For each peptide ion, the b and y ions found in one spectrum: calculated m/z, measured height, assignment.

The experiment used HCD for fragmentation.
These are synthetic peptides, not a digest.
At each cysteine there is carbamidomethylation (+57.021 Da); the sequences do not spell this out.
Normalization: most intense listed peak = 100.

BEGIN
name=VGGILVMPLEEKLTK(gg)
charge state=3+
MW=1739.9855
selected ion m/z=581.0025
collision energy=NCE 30
157.097/14 b2;
214.119/20 b3;
261.156/21 y1;
327.203/19 b4;
362.203/9 y2;
440.287/32 b5;
536.306/100 y8++;
539.355/18 b6;
601.826/47 y9++;
603.382/9 y4;
651.360/4 y10++;
670.396/12 b7;
707.902/7 y11++;
732.425/13 y5;
861.468/33 y6;
974.552/15 y7;
1071.604/78 y8;
1202.645/20 y9
END

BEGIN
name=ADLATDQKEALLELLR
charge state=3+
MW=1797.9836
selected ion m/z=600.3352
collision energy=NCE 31
175.119/13 y1;
187.071/1 b2;
288.203/11 y2;
300.155/4 b3;
322.211/6 y5++;
371.193/2 b4;
378.753/5 y6++;
401.287/23 y3;
422.214/5 b8++;
486.735/21 b9++;
522.254/10 b10++;
530.330/72 y4;
578.796/4 b11++;
635.338/2 b12++;
643.414/100 y5;
756.498/64 y6;
827.535/42 y7;
843.421/27 b8;
956.578/13 y8;
972.463/27 b9;
1043.500/45 b10;
1156.584/18 b11
END

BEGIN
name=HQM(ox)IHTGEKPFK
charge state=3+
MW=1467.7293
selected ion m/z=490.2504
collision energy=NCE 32
147.113/86 y1;
207.084/3 b3++;
266.125/64 b2;
294.181/31 y2;
332.155/72 b5++;
353.200/6 y6++;
382.679/22 b6++;
391.234/100 y3;
403.724/31 y7++;
413.160/31 b3;
472.253/28 y8++;
475.711/25 b8++;
519.329/28 y4;
526.244/64 b4;
528.795/3 y9++;
539.759/36 b9++;
588.285/11 b10++;
602.313/14 y10++;
661.819/31 b11++;
663.303/17 b5;
666.342/22 y11++;
705.393/61 y6;
806.441/94 y7;
821.372/3 b7;
943.500/14 y8;
950.415/8 b8;
1056.584/3 y9;
1078.510/3 b9
END

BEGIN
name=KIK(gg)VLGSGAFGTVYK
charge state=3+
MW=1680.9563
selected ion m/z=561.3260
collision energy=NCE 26
147.113/8 y1;
242.186/3 b2;
292.200/3 b4++;
310.176/13 y2;
348.742/13 b5++;
357.695/26 y6++;
377.253/8 b6++;
393.213/6 y7++;
409.245/6 y3;
420.769/8 b7++;
421.724/4 y8++;
449.279/11 b8++;
465.240/7 y9++;
484.324/5 b3;
484.798/14 b9++;
493.751/4 y10++;
510.292/6 y4;
550.293/5 y11++;
558.332/8 b10++;
567.314/72 y5;
583.393/41 b4;
696.477/33 b5;
714.382/100 y6;
720.896/5 y13++;
753.498/22 b6;
785.419/29 y7;
840.530/17 b7;
842.441/47 y8;
897.552/16 b8;
929.473/19 y9;
968.589/19 b9;
986.494/57 y10;
1099.578/4 y11
END

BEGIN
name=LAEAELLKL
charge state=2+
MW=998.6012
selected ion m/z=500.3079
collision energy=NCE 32
132.102/10 y1;
185.128/100 b2;
260.197/81 y2;
314.171/54 b3;
373.281/33 y3;
385.208/10 b4;
486.365/20 y4;
514.251/28 b5;
615.408/20 y5;
627.335/23 b6;
686.445/44 y6;
815.487/86 y7;
868.514/5 b8;
886.524/84 y8
END

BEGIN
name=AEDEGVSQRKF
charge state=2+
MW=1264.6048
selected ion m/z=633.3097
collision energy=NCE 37
166.086/6 y1;
201.087/55 b2;
294.181/10 y2;
316.114/37 b3;
333.190/4 y5++;
382.724/2 y6++;
411.235/9 y7++;
445.157/2 b4;
450.282/11 y3;
475.756/8 y8++;
502.178/4 b5;
533.270/10 y9++;
578.341/15 y4;
597.791/4 y10++;
665.373/100 y5;
764.441/22 y6;
821.463/86 y7;
950.505/35 y8;
972.438/2 b9;
1065.532/52 y9;
1194.575/3 y10
END

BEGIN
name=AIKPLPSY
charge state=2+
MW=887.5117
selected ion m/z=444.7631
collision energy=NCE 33
182.081/100 y1;
185.128/13 b2;
269.113/24 y2;
310.710/3 b6++;
313.223/3 b3;
366.166/67 y3;
410.276/10 b4;
523.360/39 b5;
576.303/9 y5;
620.413/2 b6;
704.398/60 y6;
707.445/8 b7;
817.482/2 y7
END

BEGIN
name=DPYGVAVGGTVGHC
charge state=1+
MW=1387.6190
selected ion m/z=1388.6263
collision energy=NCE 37
179.048/25 y1;
213.087/16 b2;
316.107/100 y2;
373.129/81 y3;
376.150/21 b3;
433.172/91 b4;
472.197/26 y4;
532.240/45 b5;
573.245/10 y5;
603.277/56 b6;
630.266/13 y6;
687.288/34 y7;
702.346/14 b7;
786.356/8 y8;
857.393/11 y9;
1013.483/5 y11;
1273.599/5 y13
END

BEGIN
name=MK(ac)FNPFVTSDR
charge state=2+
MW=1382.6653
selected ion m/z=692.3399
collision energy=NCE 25
175.119/5 y1;
290.146/1 y2;
302.153/74 b2;
377.178/6 y3;
411.211/1 y7++;
449.222/24 b3;
468.233/1 y8++;
478.226/27 y4;
563.265/18 b4;
577.294/8 y5;
626.820/14 y10++;
724.362/3 y6;
807.386/4 b6;
821.415/70 y7;
906.454/10 b7;
935.458/44 y8;
1082.526/100 y9;
1252.632/3 y10
END

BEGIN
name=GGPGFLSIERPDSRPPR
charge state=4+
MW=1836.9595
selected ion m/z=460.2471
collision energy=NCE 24
115.050/5 b2;
212.103/2 b3;
269.124/4 b4;
306.682/100 y5++;
369.224/1 y3;
416.193/3 b5;
437.237/6 y11+++;
474.932/21 y12+++;
523.955/23 y13+++;
529.277/1 b6;
542.962/63 y14+++;
575.313/37 y15+++;
613.812/1 b12++
END

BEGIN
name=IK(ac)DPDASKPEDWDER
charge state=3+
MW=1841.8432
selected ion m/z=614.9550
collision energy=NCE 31
175.119/4 y1;
284.197/31 b2;
304.162/46 y2;
399.224/22 b3;
473.699/18 y7++;
537.746/4 y8++;
605.268/13 y4;
616.781/14 y10++;
674.294/5 y11++;
682.341/5 b6;
720.295/5 y5;
722.821/89 y12++;
780.334/41 y13++;
849.337/4 y6;
865.387/34 y14++;
946.390/100 y7;
1074.485/5 y8;
1161.517/10 y9
END

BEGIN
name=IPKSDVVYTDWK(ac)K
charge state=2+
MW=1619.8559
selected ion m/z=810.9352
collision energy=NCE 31
147.113/11 y1;
211.144/7 b2;
317.218/32 y2;
339.239/8 b3;
503.298/27 y3;
705.867/27 y11++;
719.372/26 y5;
754.393/100 y12++;
882.436/28 y6;
981.504/29 y7;
1080.572/24 y8;
1195.599/23 y9;
1282.631/55 y10;
1410.726/26 y11
END

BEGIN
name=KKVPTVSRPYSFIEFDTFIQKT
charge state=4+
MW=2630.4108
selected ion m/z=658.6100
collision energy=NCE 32
120.066/45 y1;
129.102/100 b2++;
248.160/31 y2;
257.197/16 b2;
318.689/5 y5++;
356.266/37 b3;
369.213/3 y6++;
376.219/17 y3;
489.303/24 y4;
622.362/23 b11++;
636.372/18 y5;
695.896/94 b12++;
737.419/17 y6;
752.438/53 b13++;
816.959/66 b14++;
852.446/22 y7;
890.493/9 b15++;
948.007/15 b16++;
998.531/12 b17++;
999.515/19 y8;
1128.557/7 y9
END